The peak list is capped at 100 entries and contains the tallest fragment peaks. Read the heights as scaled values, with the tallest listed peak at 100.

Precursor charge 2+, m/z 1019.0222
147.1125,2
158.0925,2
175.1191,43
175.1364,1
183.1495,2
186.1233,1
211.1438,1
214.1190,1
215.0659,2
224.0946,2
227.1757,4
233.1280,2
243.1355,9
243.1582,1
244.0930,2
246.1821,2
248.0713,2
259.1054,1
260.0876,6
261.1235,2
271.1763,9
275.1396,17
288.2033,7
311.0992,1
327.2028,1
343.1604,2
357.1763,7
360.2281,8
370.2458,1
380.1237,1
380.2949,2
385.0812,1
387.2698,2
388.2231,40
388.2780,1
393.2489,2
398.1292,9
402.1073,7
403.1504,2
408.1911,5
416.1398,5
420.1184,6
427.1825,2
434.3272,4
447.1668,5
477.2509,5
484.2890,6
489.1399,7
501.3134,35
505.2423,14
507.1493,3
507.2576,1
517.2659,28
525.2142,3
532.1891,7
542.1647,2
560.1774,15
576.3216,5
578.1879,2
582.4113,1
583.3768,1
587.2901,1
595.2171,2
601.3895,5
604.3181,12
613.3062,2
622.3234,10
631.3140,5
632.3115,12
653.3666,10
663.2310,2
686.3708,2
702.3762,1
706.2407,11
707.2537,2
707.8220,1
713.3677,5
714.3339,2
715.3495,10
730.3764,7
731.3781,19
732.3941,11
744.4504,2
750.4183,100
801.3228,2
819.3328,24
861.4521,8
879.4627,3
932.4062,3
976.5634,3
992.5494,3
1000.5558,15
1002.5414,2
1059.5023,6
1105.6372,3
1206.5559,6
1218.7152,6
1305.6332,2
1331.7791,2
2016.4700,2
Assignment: [Carbamidomethyl]-DSC[Carbamidomethyl]SAQILILEPPYFVK
Estimated probability: 0.75
Other contenders: anything else (0.25)
Measured neutral mass: 2036.030 Da
Matched peaks: y6 = 750.4183, b7 = 819.3328, b5-18 = 560.1774, internal-PPYF = 505.2423, b6 = 706.2407, y5 = 653.3666, y7-18 = 861.4521, b4-18 = 489.1399, b3-18 = 402.1073, b3 = 420.1184, b2 = 260.0876, y10 = 1218.7152, internal-PYF = 408.1911, internal-C[Carbamidomethyl]SAQ = 447.1668, y8 = 992.5494, y9 = 1105.6372, y7 = 879.4627, b4 = 507.1493, b8 = 932.4062, y11 = 1331.7791, b5 = 578.1879, y1 = 147.1125, y3 = 393.2489, y2 = 246.1821, b7-18 = 801.3228, internal-PYFV = 507.2576

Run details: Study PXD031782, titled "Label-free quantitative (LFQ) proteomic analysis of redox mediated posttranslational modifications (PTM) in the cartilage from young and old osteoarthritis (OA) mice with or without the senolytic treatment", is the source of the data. This one is from Mus musculus. Conditions of this sample: strain: C57BL/6; material: knee joint cartilage; health: osteoarthritis (anterior cruciate ligament transection). The protease used was trypsin. Data acquired on Q Exactive HF.